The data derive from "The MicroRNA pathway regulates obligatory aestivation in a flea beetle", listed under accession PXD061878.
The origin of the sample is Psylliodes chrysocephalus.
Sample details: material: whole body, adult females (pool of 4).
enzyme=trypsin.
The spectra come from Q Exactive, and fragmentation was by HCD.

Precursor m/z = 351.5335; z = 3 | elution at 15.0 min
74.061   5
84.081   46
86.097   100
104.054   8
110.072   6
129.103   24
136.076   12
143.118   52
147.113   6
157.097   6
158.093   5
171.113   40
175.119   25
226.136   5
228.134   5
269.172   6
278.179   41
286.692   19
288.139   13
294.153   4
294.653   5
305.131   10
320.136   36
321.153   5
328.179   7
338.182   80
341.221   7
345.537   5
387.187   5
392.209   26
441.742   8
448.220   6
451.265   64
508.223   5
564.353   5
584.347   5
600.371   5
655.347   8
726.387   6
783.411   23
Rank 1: VAVGASNLHGK [confident, 98%]
Mods: none
Theoretical neutral mass: 1051.5774 Da
Bond coverage: 5 of 10
Species: Psylliodes chrysocephalus
Observed mass: 1051.579 Da
Fragment matches:
147.113 → y1
74.061 → y1^2
655.347 → y6
328.179 → y6^2
726.387 → y7
783.411 → y8
392.209 → y8^2
441.742 → y9^2
171.113 → b2
129.103 → y1-H2O
143.118 → a2
228.134 → int(AVG)
84.081 → immonium K-NH3
86.097 → immonium L/I
110.072 → immonium H